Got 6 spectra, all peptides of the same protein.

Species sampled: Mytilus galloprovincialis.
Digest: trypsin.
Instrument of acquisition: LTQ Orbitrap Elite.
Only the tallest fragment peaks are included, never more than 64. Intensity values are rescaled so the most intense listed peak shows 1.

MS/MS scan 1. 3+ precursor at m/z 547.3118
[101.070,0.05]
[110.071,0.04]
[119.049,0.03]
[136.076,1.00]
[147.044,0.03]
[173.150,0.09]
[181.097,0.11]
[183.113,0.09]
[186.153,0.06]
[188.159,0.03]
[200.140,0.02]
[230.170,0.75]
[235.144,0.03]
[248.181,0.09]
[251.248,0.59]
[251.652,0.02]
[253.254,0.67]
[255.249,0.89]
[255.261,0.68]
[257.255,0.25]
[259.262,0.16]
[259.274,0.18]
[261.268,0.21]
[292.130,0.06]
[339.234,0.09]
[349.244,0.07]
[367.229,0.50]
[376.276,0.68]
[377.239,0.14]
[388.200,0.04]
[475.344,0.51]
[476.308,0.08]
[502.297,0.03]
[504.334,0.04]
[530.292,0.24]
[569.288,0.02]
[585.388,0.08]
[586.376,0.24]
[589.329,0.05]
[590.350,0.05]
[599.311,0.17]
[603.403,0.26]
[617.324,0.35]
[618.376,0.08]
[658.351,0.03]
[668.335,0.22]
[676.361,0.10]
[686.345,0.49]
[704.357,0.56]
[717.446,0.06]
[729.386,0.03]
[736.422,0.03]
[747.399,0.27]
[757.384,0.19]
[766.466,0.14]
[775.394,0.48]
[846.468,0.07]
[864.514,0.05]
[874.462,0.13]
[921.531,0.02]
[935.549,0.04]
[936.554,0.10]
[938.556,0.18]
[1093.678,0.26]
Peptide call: [TMT6plex]-HYSSAVYQVK[TMT6plex] [confident, 99%]
Peak labels:
[101.070,0.05] Q immonium
[110.071,0.04] H immonium
[119.049,0.03] n/a
[136.076,1.00] Y immonium
[147.044,0.03] n/a
[173.150,0.09] n/a
[181.097,0.11] n/a
[183.113,0.09] n/a
[186.153,0.06] n/a
[188.159,0.03] n/a
[200.140,0.02] n/a
[230.170,0.75] cleaved tag
[235.144,0.03] n/a
[248.181,0.09] n/a
[251.248,0.59] n/a
[251.652,0.02] n/a
[253.254,0.67] n/a
[255.249,0.89] n/a
[255.261,0.68] n/a
[257.255,0.25] n/a
[259.262,0.16] n/a
[259.274,0.18] n/a
[261.268,0.21] n/a
[292.130,0.06] int YQ
[339.234,0.09] a1
[349.244,0.07] n/a
[367.229,0.50] b1
[376.276,0.68] y1
[377.239,0.14] n/a
[388.200,0.04] b5(2+)
[475.344,0.51] y2
[476.308,0.08] n/a
[502.297,0.03] a2
[504.334,0.04] n/a
[530.292,0.24] b2
[569.288,0.02] n/a
[585.388,0.08] y3-H2O
[586.376,0.24] y3-NH3
[589.329,0.05] a3
[590.350,0.05] n/a
[599.311,0.17] b3-H2O
[603.403,0.26] y3
[617.324,0.35] b3
[618.376,0.08] n/a
[658.351,0.03] n/a
[668.335,0.22] n/a
[676.361,0.10] a4
[686.345,0.49] b4-H2O
[704.357,0.56] b4
[717.446,0.06] n/a
[729.386,0.03] n/a
[736.422,0.03] n/a
[747.399,0.27] a5
[757.384,0.19] b5-H2O
[766.466,0.14] y4
[775.394,0.48] b5
[846.468,0.07] a6
[864.514,0.05] n/a
[874.462,0.13] b6
[921.531,0.02] n/a
[935.549,0.04] n/a
[936.554,0.10] n/a
[938.556,0.18] n/a
[1093.678,0.26] n/a

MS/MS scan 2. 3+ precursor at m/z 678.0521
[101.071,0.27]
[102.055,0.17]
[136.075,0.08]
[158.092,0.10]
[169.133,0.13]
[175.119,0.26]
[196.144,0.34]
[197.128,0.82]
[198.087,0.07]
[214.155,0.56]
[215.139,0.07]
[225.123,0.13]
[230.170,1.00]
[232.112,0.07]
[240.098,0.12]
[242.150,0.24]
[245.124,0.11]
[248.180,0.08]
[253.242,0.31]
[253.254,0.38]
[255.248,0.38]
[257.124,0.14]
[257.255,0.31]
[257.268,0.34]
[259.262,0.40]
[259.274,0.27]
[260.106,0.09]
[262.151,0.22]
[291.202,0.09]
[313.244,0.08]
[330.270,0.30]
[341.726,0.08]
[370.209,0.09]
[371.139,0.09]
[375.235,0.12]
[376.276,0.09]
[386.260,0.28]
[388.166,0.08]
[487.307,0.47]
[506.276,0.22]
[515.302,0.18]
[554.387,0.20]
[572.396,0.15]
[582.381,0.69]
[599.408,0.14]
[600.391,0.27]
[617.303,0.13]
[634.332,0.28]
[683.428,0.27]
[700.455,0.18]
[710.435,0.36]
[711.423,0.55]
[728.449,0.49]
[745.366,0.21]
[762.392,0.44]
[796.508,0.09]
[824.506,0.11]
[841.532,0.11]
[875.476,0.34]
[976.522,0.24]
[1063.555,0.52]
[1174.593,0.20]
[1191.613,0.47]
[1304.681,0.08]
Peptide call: QIK[TMT6plex]EIQSTLQQMISR [confident, 99%]
Peak labels:
[101.071,0.27] a1
[102.055,0.17] E immonium
[136.075,0.08] n/a
[158.092,0.10] y1-NH3
[169.133,0.13] n/a
[175.119,0.26] y1
[196.144,0.34] n/a
[197.128,0.82] int TL-H2O
[198.087,0.07] n/a
[214.155,0.56] a2
[215.139,0.07] int TL
[225.123,0.13] b2-NH3
[230.170,1.00] cleaved tag
[232.112,0.07] int QM-CO
[240.098,0.12] n/a
[242.150,0.24] b2
[245.124,0.11] y2-NH3
[248.180,0.08] n/a
[253.242,0.31] n/a
[253.254,0.38] n/a
[255.248,0.38] n/a
[257.124,0.14] int QQ
[257.255,0.31] n/a
[257.268,0.34] n/a
[259.262,0.40] n/a
[259.274,0.27] n/a
[260.106,0.09] int QM
[262.151,0.22] y2
[291.202,0.09] b3-H2O(2+)
[313.244,0.08] n/a
[330.270,0.30] n/a
[341.726,0.08] n/a
[370.209,0.09] int LQQ
[371.139,0.09] n/a
[375.235,0.12] y3
[376.276,0.09] n/a
[386.260,0.28] n/a
[388.166,0.08] int QQM
[487.307,0.47] int K[TMT6plex]E
[506.276,0.22] y4
[515.302,0.18] n/a
[554.387,0.20] n/a
[572.396,0.15] n/a
[582.381,0.69] b3-NH3
[599.408,0.14] b3
[600.391,0.27] int IK[TMT6plex]E
[617.303,0.13] y5-NH3
[634.332,0.28] y5
[683.428,0.27] n/a
[700.455,0.18] a4
[710.435,0.36] b4-H2O
[711.423,0.55] b4-NH3
[728.449,0.49] b4
[745.366,0.21] y6-NH3
[762.392,0.44] y6
[796.508,0.09] n/a
[824.506,0.11] b5-NH3
[841.532,0.11] b5
[875.476,0.34] y7
[976.522,0.24] y8
[1063.555,0.52] y9
[1174.593,0.20] y10-NH3
[1191.613,0.47] y10
[1304.681,0.08] n/a

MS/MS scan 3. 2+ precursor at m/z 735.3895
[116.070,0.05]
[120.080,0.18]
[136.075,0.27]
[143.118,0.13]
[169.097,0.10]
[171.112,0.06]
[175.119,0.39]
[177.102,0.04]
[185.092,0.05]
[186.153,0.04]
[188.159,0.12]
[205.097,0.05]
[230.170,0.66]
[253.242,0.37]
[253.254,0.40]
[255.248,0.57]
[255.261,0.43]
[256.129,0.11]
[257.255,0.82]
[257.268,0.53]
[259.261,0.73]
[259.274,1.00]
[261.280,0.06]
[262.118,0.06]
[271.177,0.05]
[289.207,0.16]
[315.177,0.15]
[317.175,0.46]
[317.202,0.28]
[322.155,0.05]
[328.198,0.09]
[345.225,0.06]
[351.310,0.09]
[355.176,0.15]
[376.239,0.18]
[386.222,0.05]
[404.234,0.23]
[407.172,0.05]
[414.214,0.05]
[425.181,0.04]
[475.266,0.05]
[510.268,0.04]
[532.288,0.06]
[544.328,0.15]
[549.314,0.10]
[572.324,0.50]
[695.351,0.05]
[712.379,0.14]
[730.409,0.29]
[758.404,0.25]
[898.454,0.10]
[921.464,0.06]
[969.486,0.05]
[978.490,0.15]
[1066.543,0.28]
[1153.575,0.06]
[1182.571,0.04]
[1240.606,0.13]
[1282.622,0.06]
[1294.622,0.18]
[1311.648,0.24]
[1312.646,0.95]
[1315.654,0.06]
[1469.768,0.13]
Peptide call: [TMT6plex]-SSPAWYGFGLR [confident, 99%]
Peak labels:
[116.070,0.05] n/a
[120.080,0.18] F immonium
[136.075,0.27] Y immonium
[143.118,0.13] n/a
[169.097,0.10] n/a
[171.112,0.06] n/a
[175.119,0.39] y1
[177.102,0.04] n/a
[185.092,0.05] n/a
[186.153,0.04] n/a
[188.159,0.12] n/a
[205.097,0.05] n/a
[230.170,0.66] cleaved tag
[253.242,0.37] n/a
[253.254,0.40] n/a
[255.248,0.57] n/a
[255.261,0.43] n/a
[256.129,0.11] int SPA
[257.255,0.82] n/a
[257.268,0.53] n/a
[259.261,0.73] n/a
[259.274,1.00] n/a
[261.280,0.06] n/a
[262.118,0.06] int GFG
[271.177,0.05] y2-NH3
[289.207,0.16] a1
[315.177,0.15] n/a
[317.175,0.46] n/a
[317.202,0.28] b1
[322.155,0.05] n/a
[328.198,0.09] y3-NH3
[345.225,0.06] y3
[351.310,0.09] n/a
[355.176,0.15] int PAW
[376.239,0.18] a2
[386.222,0.05] b2-H2O
[404.234,0.23] b2
[407.172,0.05] int WYG
[414.214,0.05] n/a
[425.181,0.04] int YGFG
[475.266,0.05] y4-NH3
[510.268,0.04] n/a
[532.288,0.06] y5-NH3
[544.328,0.15] a4
[549.314,0.10] y5
[572.324,0.50] b4
[695.351,0.05] y6-NH3
[712.379,0.14] y6
[730.409,0.29] a5
[758.404,0.25] b5
[898.454,0.10] y7
[921.464,0.06] b6
[969.486,0.05] y8
[978.490,0.15] b7
[1066.543,0.28] y9
[1153.575,0.06] y10
[1182.571,0.04] b9
[1240.606,0.13] n/a
[1282.622,0.06] n/a
[1294.622,0.18] n/a
[1311.648,0.24] n/a
[1312.646,0.95] n/a
[1315.654,0.06] n/a
[1469.768,0.13] parent

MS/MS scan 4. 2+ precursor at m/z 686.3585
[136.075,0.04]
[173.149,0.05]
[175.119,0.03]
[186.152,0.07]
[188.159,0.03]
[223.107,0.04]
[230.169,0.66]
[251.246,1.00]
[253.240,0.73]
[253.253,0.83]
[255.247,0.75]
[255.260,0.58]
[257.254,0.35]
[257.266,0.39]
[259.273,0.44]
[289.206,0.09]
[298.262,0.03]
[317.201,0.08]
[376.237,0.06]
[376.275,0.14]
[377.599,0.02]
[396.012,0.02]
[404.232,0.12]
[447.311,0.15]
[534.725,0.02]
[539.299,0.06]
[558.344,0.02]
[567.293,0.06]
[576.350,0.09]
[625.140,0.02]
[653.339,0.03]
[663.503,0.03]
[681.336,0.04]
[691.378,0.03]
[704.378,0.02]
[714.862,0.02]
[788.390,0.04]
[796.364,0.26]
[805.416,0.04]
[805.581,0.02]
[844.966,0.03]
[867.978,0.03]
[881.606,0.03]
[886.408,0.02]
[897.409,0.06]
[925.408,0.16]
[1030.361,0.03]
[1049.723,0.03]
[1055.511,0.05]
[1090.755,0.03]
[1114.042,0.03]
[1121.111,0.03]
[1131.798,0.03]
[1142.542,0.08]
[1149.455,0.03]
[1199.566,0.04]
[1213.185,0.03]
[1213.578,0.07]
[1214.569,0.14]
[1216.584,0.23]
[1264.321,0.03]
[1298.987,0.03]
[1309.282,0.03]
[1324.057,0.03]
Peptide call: [TMT6plex]-SSYNDEAK[TMT6plex] [confident, 99%]
Peak labels:
[136.075,0.04] Y immonium
[173.149,0.05] n/a
[175.119,0.03] n/a
[186.152,0.07] n/a
[188.159,0.03] n/a
[223.107,0.04] n/a
[230.169,0.66] cleaved tag
[251.246,1.00] n/a
[253.240,0.73] n/a
[253.253,0.83] n/a
[255.247,0.75] n/a
[255.260,0.58] n/a
[257.254,0.35] n/a
[257.266,0.39] n/a
[259.273,0.44] n/a
[289.206,0.09] a1
[298.262,0.03] n/a
[317.201,0.08] b1
[376.237,0.06] a2
[376.275,0.14] y1
[377.599,0.02] n/a
[396.012,0.02] n/a
[404.232,0.12] b2
[447.311,0.15] y2
[534.725,0.02] n/a
[539.299,0.06] a3
[558.344,0.02] y3-H2O
[567.293,0.06] b3
[576.350,0.09] y3
[625.140,0.02] n/a
[653.339,0.03] a4
[663.503,0.03] n/a
[681.336,0.04] b4
[691.378,0.03] y4
[704.378,0.02] n/a
[714.862,0.02] n/a
[788.390,0.04] y5-NH3
[796.364,0.26] b5
[805.416,0.04] y5
[805.581,0.02] n/a
[844.966,0.03] n/a
[867.978,0.03] n/a
[881.606,0.03] n/a
[886.408,0.02] n/a
[897.409,0.06] a6
[925.408,0.16] b6
[1030.361,0.03] n/a
[1049.723,0.03] n/a
[1055.511,0.05] y7
[1090.755,0.03] n/a
[1114.042,0.03] n/a
[1121.111,0.03] n/a
[1131.798,0.03] n/a
[1142.542,0.08] n/a
[1149.455,0.03] n/a
[1199.566,0.04] n/a
[1213.185,0.03] n/a
[1213.578,0.07] n/a
[1214.569,0.14] n/a
[1216.584,0.23] n/a
[1264.321,0.03] n/a
[1298.987,0.03] n/a
[1309.282,0.03] n/a
[1324.057,0.03] n/a

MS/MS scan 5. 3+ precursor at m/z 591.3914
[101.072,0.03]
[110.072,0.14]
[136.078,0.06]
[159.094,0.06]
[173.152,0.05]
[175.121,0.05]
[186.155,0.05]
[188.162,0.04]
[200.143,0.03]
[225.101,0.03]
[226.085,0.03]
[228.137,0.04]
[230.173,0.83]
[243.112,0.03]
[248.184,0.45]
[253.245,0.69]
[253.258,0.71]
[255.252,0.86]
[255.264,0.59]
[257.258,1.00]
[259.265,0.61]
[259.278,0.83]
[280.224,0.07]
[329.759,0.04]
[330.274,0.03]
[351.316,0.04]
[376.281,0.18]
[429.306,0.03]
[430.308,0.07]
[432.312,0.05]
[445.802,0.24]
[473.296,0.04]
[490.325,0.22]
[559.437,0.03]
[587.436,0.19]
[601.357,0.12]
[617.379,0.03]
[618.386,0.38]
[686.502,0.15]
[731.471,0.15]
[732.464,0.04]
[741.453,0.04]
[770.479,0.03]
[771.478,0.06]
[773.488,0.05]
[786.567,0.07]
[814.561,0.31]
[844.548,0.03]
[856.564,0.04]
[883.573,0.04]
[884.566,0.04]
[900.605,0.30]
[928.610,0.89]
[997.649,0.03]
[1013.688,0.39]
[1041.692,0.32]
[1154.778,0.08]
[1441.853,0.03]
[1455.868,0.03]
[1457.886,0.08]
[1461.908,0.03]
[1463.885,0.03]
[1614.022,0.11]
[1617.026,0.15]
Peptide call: [TMT6plex]-K[TMT6plex]VQNLIQNK[TMT6plex] [confident, 99%]
Peak labels:
[101.072,0.03] Q immonium
[110.072,0.14] n/a
[136.078,0.06] n/a
[159.094,0.06] n/a
[173.152,0.05] n/a
[175.121,0.05] n/a
[186.155,0.05] n/a
[188.162,0.04] n/a
[200.143,0.03] n/a
[225.101,0.03] n/a
[226.085,0.03] n/a
[228.137,0.04] n/a
[230.173,0.83] cleaved tag
[243.112,0.03] n/a
[248.184,0.45] n/a
[253.245,0.69] n/a
[253.258,0.71] n/a
[255.252,0.86] n/a
[255.264,0.59] n/a
[257.258,1.00] n/a
[259.265,0.61] n/a
[259.278,0.83] n/a
[280.224,0.07] n/a
[329.759,0.04] n/a
[330.274,0.03] n/a
[351.316,0.04] n/a
[376.281,0.18] y1
[429.306,0.03] n/a
[430.308,0.07] n/a
[432.312,0.05] n/a
[445.802,0.24] n/a
[473.296,0.04] y2-NH3
[490.325,0.22] y2
[559.437,0.03] a1
[587.436,0.19] b1
[601.357,0.12] y3-NH3
[617.379,0.03] n/a
[618.386,0.38] y3
[686.502,0.15] b2
[731.471,0.15] y4
[732.464,0.04] n/a
[741.453,0.04] n/a
[770.479,0.03] n/a
[771.478,0.06] n/a
[773.488,0.05] n/a
[786.567,0.07] a3
[814.561,0.31] b3
[844.548,0.03] y5
[856.564,0.04] n/a
[883.573,0.04] n/a
[884.566,0.04] n/a
[900.605,0.30] n/a
[928.610,0.89] b4
[997.649,0.03] n/a
[1013.688,0.39] n/a
[1041.692,0.32] b5
[1154.778,0.08] b6
[1441.853,0.03] n/a
[1455.868,0.03] n/a
[1457.886,0.08] n/a
[1461.908,0.03] n/a
[1463.885,0.03] n/a
[1614.022,0.11] n/a
[1617.026,0.15] n/a

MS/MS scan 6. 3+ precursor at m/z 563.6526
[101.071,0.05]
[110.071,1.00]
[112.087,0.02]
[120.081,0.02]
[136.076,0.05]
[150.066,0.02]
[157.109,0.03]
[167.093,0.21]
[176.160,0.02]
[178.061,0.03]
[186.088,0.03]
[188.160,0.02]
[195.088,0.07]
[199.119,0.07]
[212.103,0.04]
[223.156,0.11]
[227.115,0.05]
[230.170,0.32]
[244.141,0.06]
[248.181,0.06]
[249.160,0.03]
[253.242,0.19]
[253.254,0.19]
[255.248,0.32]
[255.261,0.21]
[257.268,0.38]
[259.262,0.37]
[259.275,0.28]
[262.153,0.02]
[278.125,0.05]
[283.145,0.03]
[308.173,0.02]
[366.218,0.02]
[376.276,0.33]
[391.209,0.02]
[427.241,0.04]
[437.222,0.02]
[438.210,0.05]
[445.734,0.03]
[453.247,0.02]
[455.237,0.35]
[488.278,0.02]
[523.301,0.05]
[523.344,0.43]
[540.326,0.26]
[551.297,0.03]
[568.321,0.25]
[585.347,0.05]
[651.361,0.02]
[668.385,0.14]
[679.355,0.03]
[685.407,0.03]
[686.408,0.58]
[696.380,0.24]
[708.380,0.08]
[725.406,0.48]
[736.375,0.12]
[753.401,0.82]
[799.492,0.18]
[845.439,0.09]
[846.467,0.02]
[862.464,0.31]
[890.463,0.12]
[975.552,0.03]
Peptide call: RSPNLQGHIYFK[TMT6plex] [confident, 99%]
Peak labels:
[101.071,0.05] Q immonium
[110.071,1.00] H immonium
[112.087,0.02] R-NH3 immonium
[120.081,0.02] F immonium
[136.076,0.05] Y immonium
[150.066,0.02] n/a
[157.109,0.03] n/a
[167.093,0.21] int GH-CO
[176.160,0.02] n/a
[178.061,0.03] n/a
[186.088,0.03] int QG
[188.160,0.02] n/a
[195.088,0.07] int GH
[199.119,0.07] n/a
[212.103,0.04] int PN
[223.156,0.11] n/a
[227.115,0.05] b2-NH3
[230.170,0.32] cleaved tag
[244.141,0.06] b2
[248.181,0.06] n/a
[249.160,0.03] n/a
[253.242,0.19] n/a
[253.254,0.19] n/a
[255.248,0.32] n/a
[255.261,0.21] n/a
[257.268,0.38] n/a
[259.262,0.37] n/a
[259.275,0.28] n/a
[262.153,0.02] n/a
[278.125,0.05] n/a
[283.145,0.03] n/a
[308.173,0.02] int GHI
[366.218,0.02] n/a
[376.276,0.33] y1
[391.209,0.02] n/a
[427.241,0.04] a4
[437.222,0.02] b4-H2O
[438.210,0.05] b4-NH3
[445.734,0.03] b8(2+)
[453.247,0.02] int PNLQ
[455.237,0.35] b4
[488.278,0.02] n/a
[523.301,0.05] n/a
[523.344,0.43] y2
[540.326,0.26] a5
[551.297,0.03] b5-NH3
[568.321,0.25] b5
[585.347,0.05] n/a
[651.361,0.02] n/a
[668.385,0.14] a6
[679.355,0.03] b6-NH3
[685.407,0.03] n/a
[686.408,0.58] y3
[696.380,0.24] b6
[708.380,0.08] n/a
[725.406,0.48] a7
[736.375,0.12] b7-NH3
[753.401,0.82] b7
[799.492,0.18] y4
[845.439,0.09] n/a
[846.467,0.02] n/a
[862.464,0.31] a8
[890.463,0.12] b8
[975.552,0.03] n/a

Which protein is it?
Vitellogenin (MGAL_10B083961, A0A8B6F3S5).